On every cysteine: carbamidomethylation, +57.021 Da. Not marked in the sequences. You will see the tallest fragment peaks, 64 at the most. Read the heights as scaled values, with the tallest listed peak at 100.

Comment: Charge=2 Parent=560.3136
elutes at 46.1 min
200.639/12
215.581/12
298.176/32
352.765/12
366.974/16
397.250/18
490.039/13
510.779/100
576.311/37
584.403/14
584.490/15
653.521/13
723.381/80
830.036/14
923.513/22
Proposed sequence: VPK(+72.02)FGVSTGR
ID confidence: 0.40
Other possibilities: none found
Observed mass: 1118.613 Da
Interpreted peaks:
298.18,int PK(+72.02)
397.25,b3
510.78,y9++
576.31,y6
723.38,y7

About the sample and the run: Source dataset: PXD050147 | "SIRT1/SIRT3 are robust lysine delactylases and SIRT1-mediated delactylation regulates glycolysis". The analysed material came from Homo sapiens. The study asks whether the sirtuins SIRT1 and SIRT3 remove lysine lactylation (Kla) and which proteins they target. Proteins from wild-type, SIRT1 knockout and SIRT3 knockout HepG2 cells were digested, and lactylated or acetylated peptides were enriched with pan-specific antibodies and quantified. The sample: strain: HepG2; material: cells; health: hepatoblastoma; genotype: SIRT1 knockout; extract: lysine lactylation peptide enrichment (pan anti-Kla). The sample was digested using trypsin. Instrument = Q Exactive HF; fragmentation = HCD.